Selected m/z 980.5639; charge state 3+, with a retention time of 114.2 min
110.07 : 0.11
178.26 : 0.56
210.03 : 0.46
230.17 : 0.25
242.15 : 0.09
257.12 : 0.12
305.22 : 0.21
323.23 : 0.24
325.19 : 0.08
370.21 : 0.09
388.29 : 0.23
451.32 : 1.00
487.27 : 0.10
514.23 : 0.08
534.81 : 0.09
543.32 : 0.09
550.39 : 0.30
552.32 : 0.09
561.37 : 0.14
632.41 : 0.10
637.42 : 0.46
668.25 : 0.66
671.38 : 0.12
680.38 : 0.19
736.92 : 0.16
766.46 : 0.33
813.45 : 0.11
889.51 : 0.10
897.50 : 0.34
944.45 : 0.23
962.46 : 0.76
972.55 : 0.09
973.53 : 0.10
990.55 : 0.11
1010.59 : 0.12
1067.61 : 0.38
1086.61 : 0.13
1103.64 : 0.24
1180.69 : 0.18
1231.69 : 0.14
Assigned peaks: 451.32 (y1) | 550.39 (y2) | 637.42 (y3) | 766.46 (y4) | 897.50 (y5) | 1010.59 (y6) | 1067.61 (y7) | 1180.69 (y8) | 561.37 (b2) | 632.41 (b3) | 889.51 (b5) | 990.55 (b6) | 1103.64 (b7) | 552.32 (b7²⁺) | 1231.69 (b8) | 680.38 (b9²⁺) | 736.92 (b10²⁺) | 972.55 (b6-H2O) | 973.53 (b6-NH3) | 487.27 (b6-NH3²⁺) | 1086.61 (b7-NH3) | 543.32 (b7-H2O²⁺) | 671.38 (b9-H2O²⁺) | 242.15 (int LQ) | 257.12 (int QQ) | 370.21 (int LQQ) | 305.22 (whole tag)
Best match: QK[TMTpro]AQETLQQLTSVLGLMESVK[TMTpro]
How sure: 0.99
Mods: a TMTpro tag on K2 and a TMTpro tag on K21
Molecular formula: C116[13C]14H225N29[15N]4O40S
Mass error: +1.4 ppm
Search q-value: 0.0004
Protein: Perilipin-3 (Plin3, Q9DBG5)
Position in protein: 267-287
Protein's organism: Mus musculus

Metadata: Organism: Mus musculus. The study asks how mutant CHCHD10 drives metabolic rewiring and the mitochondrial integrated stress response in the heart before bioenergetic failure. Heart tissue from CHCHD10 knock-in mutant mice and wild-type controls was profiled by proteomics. Sample details: material: heart. Protease: trypsin. Tandem mass spectra were obtained on Orbitrap Fusion Lumos by means of HCD fragmentation.